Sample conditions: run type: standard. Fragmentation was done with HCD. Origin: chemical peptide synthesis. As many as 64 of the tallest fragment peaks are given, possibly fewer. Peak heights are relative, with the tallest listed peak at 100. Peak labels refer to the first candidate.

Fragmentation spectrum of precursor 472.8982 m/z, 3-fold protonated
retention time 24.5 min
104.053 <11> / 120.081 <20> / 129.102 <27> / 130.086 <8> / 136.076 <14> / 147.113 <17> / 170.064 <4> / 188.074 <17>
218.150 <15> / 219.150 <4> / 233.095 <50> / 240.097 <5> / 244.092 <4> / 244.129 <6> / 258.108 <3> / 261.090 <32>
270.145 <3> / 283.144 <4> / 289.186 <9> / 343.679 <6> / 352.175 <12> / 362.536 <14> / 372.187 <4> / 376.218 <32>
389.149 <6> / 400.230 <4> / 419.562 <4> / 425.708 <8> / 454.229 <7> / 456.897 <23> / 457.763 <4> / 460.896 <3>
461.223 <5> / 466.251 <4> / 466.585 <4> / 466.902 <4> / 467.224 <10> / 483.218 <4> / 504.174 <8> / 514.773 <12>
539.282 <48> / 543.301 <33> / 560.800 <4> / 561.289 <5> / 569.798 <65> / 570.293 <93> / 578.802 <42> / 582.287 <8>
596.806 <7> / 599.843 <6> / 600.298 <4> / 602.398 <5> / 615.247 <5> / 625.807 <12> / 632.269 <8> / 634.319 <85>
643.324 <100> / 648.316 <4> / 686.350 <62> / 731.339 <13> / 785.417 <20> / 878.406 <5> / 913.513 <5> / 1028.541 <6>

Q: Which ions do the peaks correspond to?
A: y1 at 147.11, y2 at 218.15, y3 at 289.19, y4 at 376.22, y5 at 539.28, y5 2+ at 270.15, y6 at 686.35, y6 2+ at 343.68, y7 at 785.42, y8 at 913.51, y9 at 1028.54, y9 2+ at 514.77, y10 2+ at 578.80, y11 2+ at 643.32, b2 at 261.09, b3 at 389.15, b4 at 504.17, b5 at 632.27, b6 at 731.34, b7 at 878.41, y1-H2O at 129.10, y1-NH3 at 130.09, y10-H2O 2+ at 569.80, y10-NH3 2+ at 570.29, y11-H2O 2+ at 634.32, b5-NH3 at 615.25, a2 at 233.10, p-NH3 3+ at 467.22, EQ-H2O internal at 240.10, QD internal at 244.09, DK internal at 244.13, EQ internal at 258.11, QDK internal at 372.19, imm(M) at 104.05, imm(F) at 120.08, imm(Y) at 136.08

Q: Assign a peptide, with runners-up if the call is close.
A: MEQDKVFYSAAK (almost certain, 99%)

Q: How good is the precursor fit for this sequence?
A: Theoretical m/z 472.8991; mass error -1.9 ppm.

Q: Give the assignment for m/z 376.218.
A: The signal at m/z 376.218 is annotated y4: the last 4 residues (SAAK), charge 1+.

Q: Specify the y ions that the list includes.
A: y1, y2, y3, y4, y5, y6, y7, y8, y9, y10 and y11.

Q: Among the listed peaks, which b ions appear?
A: b2, b3, b4, b5, b6 and b7.